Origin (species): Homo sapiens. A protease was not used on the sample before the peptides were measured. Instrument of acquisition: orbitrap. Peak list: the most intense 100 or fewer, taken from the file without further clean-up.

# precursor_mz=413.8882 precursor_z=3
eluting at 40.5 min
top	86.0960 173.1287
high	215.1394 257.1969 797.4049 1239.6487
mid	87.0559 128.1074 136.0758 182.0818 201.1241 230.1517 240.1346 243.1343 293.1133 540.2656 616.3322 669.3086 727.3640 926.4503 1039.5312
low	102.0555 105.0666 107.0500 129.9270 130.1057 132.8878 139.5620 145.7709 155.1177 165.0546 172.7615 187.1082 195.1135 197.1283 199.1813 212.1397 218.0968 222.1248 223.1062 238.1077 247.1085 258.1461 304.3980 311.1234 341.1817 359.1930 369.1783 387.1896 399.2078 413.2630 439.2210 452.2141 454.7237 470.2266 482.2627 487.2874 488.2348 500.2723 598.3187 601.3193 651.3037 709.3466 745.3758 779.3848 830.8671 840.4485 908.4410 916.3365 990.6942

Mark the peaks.
182.0818  y1
311.1234  y2
439.2210  y3
540.2656  y4
669.3086  y5
797.4049  y6
399.2078  y6^2
926.4503  y7
1039.5312  y8
201.1241  b2
293.1133  y2-H2O
651.3037  y5-H2O
779.3848  y6-H2O
908.4410  y7-H2O
454.7237  y7-H2O^2
173.1287  a2
1239.6487  precursor
212.1397  TK-H2O internal
215.1394  IE-CO internal
230.1517  TK internal
240.1346  EK-H2O internal
243.1343  IE internal
258.1461  EK internal
341.1817  KET-H2O internal
359.1930  KET internal
369.1783  EKE-H2O internal
387.1896  EKE internal
487.2874  KETK internal
488.2348  EKET internal
500.2723  IEKE internal
86.0960  Imm-L/I
102.0555  Imm-E
136.0758  Imm-Y

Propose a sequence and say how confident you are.
* SIIEKETKEY 99%

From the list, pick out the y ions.
y1, y2, y3, y4, y5, y6, y7 and y8.